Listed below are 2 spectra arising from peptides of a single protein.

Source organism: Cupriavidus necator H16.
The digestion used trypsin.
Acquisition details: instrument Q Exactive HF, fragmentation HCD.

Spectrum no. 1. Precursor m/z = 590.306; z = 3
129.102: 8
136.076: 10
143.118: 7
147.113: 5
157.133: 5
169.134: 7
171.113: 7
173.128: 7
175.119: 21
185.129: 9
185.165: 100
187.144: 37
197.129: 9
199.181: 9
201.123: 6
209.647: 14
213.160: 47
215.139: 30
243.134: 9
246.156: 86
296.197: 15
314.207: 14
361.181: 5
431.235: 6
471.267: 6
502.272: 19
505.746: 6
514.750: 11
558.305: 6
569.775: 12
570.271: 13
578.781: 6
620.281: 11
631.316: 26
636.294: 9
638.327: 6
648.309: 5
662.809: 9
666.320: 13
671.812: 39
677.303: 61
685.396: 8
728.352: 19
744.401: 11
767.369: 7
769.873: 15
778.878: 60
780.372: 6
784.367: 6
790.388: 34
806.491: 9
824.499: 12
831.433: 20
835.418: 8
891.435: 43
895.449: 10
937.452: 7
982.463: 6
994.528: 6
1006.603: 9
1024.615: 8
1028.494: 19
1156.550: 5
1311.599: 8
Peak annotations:
mz,ion
143.12,IG-CO internal
157.13,LA-CO internal
171.11,IG internal
175.12,y1
185.13,LA internal
185.17,a2
187.14,LT-CO internal
197.13,LT-H2O internal
213.16,b2
215.14,LT internal
246.16,y2
296.20,b3-H2O
314.21,b3
361.18,y3
505.75,y10-H2O²⁺
514.75,y10²⁺
569.78,y11-H2O²⁺
570.27,y11-NH3²⁺
578.78,y11²⁺
620.28,y6
636.29,y12²⁺
662.81,y13-H2O²⁺
671.81,y13²⁺
677.30,y7
728.35,y14²⁺
769.87,y15-H2O²⁺
778.88,y15²⁺
790.39,y8
835.42,y16²⁺
891.44,y9
1028.49,y10
1156.55,y11
Interpretation: VLTLADQHTIGGAMDAR (99%)
Looks chimeric with: LLARPTATLSLEAQQR (3+), giving y3 431.24, y4 502.27, y5 631.32, y6 744.40, b8 824.50, y7 831.43, b10 1024.62

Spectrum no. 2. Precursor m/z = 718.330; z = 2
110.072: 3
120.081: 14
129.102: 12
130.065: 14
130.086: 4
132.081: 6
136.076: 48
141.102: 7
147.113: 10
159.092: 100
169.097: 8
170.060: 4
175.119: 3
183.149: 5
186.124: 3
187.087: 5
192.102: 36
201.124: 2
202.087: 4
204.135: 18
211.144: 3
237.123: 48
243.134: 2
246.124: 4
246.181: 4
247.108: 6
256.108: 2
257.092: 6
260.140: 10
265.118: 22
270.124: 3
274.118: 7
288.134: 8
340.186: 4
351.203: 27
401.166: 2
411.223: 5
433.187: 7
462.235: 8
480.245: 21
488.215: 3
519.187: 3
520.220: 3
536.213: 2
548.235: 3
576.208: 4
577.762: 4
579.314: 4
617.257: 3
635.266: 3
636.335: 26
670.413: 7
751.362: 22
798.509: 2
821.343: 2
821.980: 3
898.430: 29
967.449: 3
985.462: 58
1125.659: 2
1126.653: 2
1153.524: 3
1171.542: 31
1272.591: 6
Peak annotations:
mz,ion
120.08,immonium F
129.10,y1-H2O
130.09,y1-NH3
136.08,immonium Y
147.11,y1
159.09,immonium W
186.12,y2-H2O
204.14,y2
237.12,a2
246.12,WS-CO internal
247.11,b2-H2O
256.11,WS-H2O internal
260.14,TW-CO internal
265.12,b2
270.12,TW-H2O internal
274.12,WS internal
288.13,TW internal
351.20,y3
401.17,DGVE internal
433.19,b3-H2O
462.24,y4-H2O
480.25,y4
520.22,b4-H2O
536.21,WSFD internal
577.76,y10-NH3²⁺
579.31,y5
636.34,y6
751.36,y7
898.43,y8
967.45,y9-H2O
985.46,y9
1153.52,y10-H2O
1171.54,y10
1272.59,y11
Interpretation: YTWSFDGVEFGK (99%)

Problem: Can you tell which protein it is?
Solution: Copper resistance protein A, multi-copper oxidase (copA, Q0JZ57).

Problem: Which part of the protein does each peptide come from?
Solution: VLTLADQHTIGGAMDAR (480-496), YTWSFDGVEFGK (513-524).

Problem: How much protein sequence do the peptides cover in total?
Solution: 29 out of 614 residues (5%).